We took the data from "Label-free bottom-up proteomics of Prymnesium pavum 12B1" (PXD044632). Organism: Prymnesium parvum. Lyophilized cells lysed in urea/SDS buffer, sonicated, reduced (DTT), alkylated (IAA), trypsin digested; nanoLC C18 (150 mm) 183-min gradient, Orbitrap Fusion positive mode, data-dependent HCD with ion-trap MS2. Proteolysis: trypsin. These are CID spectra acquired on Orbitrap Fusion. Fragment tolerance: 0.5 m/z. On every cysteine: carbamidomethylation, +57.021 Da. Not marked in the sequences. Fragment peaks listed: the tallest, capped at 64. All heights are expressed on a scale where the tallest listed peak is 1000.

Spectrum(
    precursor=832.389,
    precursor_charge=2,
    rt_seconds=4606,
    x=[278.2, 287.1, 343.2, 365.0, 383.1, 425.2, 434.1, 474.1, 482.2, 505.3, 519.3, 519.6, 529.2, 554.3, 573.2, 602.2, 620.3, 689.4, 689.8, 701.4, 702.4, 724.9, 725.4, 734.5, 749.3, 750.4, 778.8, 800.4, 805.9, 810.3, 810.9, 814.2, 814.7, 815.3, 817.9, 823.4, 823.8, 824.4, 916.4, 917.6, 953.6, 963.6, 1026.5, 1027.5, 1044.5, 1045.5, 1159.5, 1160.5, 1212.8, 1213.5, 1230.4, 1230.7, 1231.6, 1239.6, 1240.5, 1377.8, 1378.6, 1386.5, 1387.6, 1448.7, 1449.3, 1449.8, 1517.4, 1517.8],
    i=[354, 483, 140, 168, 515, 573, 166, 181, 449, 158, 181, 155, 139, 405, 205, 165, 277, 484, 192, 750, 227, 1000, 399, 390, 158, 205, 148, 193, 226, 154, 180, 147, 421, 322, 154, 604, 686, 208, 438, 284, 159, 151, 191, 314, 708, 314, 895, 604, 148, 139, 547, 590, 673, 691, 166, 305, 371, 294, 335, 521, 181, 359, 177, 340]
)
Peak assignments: 278.2 (y2), 287.1 (b3), 425.2 (y3), 434.1 (b4), 482.2 (b9(2+)), 505.3 (b5), 554.3 (y4), 602.2 (b6-H2O), 620.3 (b6), 689.4 (y11(2+)), 701.4 (y5), 702.4 (y5 M+1), 724.9 (y12(2+)), 823.4 (parent-H2O(2+)), 916.4 (y7), 917.6 (y7 M+1), 963.6 (b9), 1026.5 (y8-H2O), 1044.5 (y8), 1045.5 (y8 M+1), 1159.5 (y9), 1160.5 (y9 M+1), 1213.5 (y10-NH3), 1230.7 (y10), 1239.6 (b11), 1240.5 (b11 M+1), 1377.8 (y11), 1386.5 (b12), 1448.7 (y12), 1517.8 (b13)
Best candidate: SQAFADQSKFEFMK
Conf.: firm
PTMs: none
Elemental formula: C75H110N18O23S
Monoisotopic mass: 1662.7712 Da
Intensity explained: 58%
Backbone bonds with an ion: 11 of 13
From protein: Histidine kinase/HSP90-like ATPase domain-containing protein (AB1Y20_016656, A0AB34ICA3)
Position in protein: 671-684
Precursor neutral mass: 1662.763 Da
Residues the ladder does not order: S1-Q2, S8-K9